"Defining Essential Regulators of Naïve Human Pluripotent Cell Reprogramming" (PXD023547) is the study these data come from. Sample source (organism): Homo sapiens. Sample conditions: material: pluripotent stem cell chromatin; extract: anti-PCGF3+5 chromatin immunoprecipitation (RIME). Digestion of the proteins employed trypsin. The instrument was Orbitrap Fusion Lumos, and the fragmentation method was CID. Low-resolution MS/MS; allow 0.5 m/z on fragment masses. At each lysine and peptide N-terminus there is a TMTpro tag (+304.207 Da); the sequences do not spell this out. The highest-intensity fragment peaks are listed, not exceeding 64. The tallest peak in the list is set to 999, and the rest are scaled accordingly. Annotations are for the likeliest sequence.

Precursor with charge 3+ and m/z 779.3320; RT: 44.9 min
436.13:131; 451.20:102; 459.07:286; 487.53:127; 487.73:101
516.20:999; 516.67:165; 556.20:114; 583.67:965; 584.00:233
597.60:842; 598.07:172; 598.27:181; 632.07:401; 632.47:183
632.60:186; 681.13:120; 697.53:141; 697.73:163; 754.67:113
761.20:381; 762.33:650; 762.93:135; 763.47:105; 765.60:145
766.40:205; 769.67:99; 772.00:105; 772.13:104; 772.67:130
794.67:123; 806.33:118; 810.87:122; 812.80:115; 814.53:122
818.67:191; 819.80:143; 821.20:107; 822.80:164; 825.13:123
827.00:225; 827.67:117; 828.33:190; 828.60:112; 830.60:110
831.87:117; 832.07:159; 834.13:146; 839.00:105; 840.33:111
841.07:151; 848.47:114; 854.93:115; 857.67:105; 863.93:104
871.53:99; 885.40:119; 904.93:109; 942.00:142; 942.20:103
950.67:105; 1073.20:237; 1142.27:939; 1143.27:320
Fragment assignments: y(4) = 436.13 | y(6) = 681.13 | y(8) = 942.20 | y(9) = 1073.20 | y(10) = 1142.27 | y(15)(2+) = 825.13 | b(3) = 556.20 | b(6)(2+) = 459.07 | b(7)(2+) = 487.53 | b(8)(2+) = 516.20 | b(9)(2+) = 597.60 | b(10)(2+) = 632.07 | b(11)(2+) = 697.73 | b(12)(2+) = 754.67 | b(14)(2+) = 885.40 | y(7) or b(13)(2+) = 828.33 | y(10)+i = 1143.27
Interpretation: GGHMDDGGYS(-18.01)MNFNMSSSR
Estimated probability: 0.90
PTMs: dehydration on S10; Calculated mass: 2334.9741 Da; Share of listed intensity explained: 40%; Bonds covered: 12 of 18; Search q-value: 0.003; Neutral mass: 2334.974 Da; Stretches of unproven order: G1-H3, S16-R19